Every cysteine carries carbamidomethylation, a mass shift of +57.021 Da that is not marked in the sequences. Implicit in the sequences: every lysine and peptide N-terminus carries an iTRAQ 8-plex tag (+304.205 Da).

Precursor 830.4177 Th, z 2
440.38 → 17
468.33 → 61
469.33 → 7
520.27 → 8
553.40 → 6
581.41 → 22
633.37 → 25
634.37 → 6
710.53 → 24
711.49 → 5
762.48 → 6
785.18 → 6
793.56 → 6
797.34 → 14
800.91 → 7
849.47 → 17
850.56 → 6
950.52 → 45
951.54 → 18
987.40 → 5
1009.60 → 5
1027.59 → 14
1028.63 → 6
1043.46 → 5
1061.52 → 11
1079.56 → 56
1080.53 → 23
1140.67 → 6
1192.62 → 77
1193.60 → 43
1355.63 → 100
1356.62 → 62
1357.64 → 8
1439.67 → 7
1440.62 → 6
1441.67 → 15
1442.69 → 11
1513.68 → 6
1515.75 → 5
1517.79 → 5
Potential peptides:
- YIETSELCGGAR (0.99)
Formula: C63[13C]7H114N19[15N]O24S
Monoisotopic mass: 1658.8241 Da
Share of listed intensity explained: 66%
Bonds covered: 7 of 11
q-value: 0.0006
Protein: Dynamin-1-like protein (Dnm1l, O35303)
Precursor neutral mass: 1658.821 Da
Residues whose order the peaks leave open: C8-R12
Peaks accounted for: 440.38 a1, 468.33 b1, 469.33 b1 M+1, 520.27 y5, 553.40 a2, 581.41 b2, 633.37 y6, 634.37 y6 M+1, 710.53 b3, 711.49 b3 M+1, 762.48 y7, 793.56 b4-H2O, 849.47 y8, 850.56 y8 M+1, 950.52 y9, 951.54 y9 M+1, 1009.60 b6-H2O, 1027.59 b6, 1028.63 b6 M+1, 1061.52 y10-H2O, 1079.56 y10, 1080.53 y10 M+1, 1140.67 b7, 1192.62 y11, 1193.60 y11 M+1

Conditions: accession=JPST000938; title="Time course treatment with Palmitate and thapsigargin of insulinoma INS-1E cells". The sample was obtained from Rattus rattus. Experimental condition: material: INS-1E insulinoma cells; strain: INS-1E. The peptides result from digestion with trypsin. Acquisition: CID on LTQ Orbitrap Velos. MS2 resolution: low (0.5 m/z tolerance).